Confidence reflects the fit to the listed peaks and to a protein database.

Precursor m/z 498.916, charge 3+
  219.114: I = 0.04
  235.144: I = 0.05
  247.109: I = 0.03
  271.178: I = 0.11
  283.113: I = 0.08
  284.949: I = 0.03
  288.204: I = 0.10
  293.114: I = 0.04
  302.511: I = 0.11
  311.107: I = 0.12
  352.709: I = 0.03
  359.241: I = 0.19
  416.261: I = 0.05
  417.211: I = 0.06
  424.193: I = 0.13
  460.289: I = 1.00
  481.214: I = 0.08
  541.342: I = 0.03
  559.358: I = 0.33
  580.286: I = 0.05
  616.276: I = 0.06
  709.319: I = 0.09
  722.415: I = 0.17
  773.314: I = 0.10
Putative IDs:
* M[Oxidation]YLGYEYVTAIR [99%]
Modified residues: oxidation on M1
Formula: C69H103N15O20S
Matched intensity: 85%
Cleavages seen: 8 of 11
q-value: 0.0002
Organism: Homo sapiens
Measured neutral mass: 1493.726 Da
Fragment assignments: y4 = 460.289, y5 = 559.358, y3 = 359.241, y6 = 722.415, b3 = 424.193, b2 = 311.107, y2-NH3 = 271.178, b6 = 773.314, y2 = 288.204, b6-CH4SO = 709.319, a2 = 283.113, b4 = 481.214, YE internal = 293.114, b2-CH4SO = 247.109, y6-H2O++ = 352.709, y5-H2O = 541.342

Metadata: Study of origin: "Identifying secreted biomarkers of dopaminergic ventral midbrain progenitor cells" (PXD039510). Derived from Homo sapiens. Conditions of this sample: method: label-free LC-MS/MS, Q Exactive HF-X. Proteins were digested with trypsin. Fragmentation technique: HCD.